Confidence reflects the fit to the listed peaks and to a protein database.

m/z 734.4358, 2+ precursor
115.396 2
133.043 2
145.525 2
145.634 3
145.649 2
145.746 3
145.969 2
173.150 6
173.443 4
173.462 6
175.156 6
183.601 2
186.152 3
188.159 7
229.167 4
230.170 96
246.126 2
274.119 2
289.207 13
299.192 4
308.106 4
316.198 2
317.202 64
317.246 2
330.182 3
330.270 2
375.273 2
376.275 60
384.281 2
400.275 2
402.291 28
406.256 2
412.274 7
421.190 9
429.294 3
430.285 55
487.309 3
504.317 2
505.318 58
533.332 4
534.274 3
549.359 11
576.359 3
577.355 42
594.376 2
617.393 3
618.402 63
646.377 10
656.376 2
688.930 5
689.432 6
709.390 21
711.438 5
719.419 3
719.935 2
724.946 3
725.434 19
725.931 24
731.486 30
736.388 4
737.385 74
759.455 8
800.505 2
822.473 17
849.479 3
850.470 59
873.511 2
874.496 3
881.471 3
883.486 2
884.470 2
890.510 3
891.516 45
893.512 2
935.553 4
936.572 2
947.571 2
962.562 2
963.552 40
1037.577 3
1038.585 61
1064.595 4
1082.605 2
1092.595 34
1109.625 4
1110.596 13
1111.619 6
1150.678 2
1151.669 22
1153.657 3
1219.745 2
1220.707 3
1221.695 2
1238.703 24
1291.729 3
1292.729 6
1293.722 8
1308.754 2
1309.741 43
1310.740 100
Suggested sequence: (+229.16)-SIFC(+57.02)IIEK(+229.16) [99%]
Mods: a TMT 6/10/11-plex tag on the N-terminus, carbamidomethylation on C4 and a TMT 6/10/11-plex tag on K8 | Mass error: -0.2 ppm | Share of listed intensity explained: 72% | Cleavages seen: 7 of 7 | Precursor neutral mass: 1466.857 Da | Stretches of unproven order: none
Assignments: 133.043 is imm C(cam) | 230.170 is tag ion | 246.126 is internal C(+57.02)I-CO | 274.119 is internal C(+57.02)I | 289.207 is a1 | 308.106 is internal FC(+57.02) | 317.202 is b1 | 376.275 is y1 | 402.291 is a2 | 412.274 is b2-H2O | 421.190 is internal IFC(+57.02) | 430.285 is b2 | 487.309 is y2-H2O | 505.318 is y2 | 534.274 is internal IFC(+57.02)I | 549.359 is a3 | 577.355 is b3 | 618.402 is y3 | 709.390 is a4 | 725.434 is precursor-H2O++ | 725.931 is precursor-H2O++ M+1 | 731.486 is y4 | 737.385 is b4 | 822.473 is a5 | 850.470 is b5 | 873.511 is y5-H2O | 874.496 is y5-NH3 | 891.516 is y5 | 935.553 is a6 | 963.552 is b6 | 1038.585 is y6 | 1064.595 is a7 | 1092.595 is b7 | 1151.669 is y7

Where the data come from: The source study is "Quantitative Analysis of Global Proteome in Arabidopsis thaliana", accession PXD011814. Sample source (organism): Arabidopsis thaliana. Conditions of this sample: material: seedling. The digesting enzyme was trypsin. MS instrument: Q Exactive | fragmentation: HCD.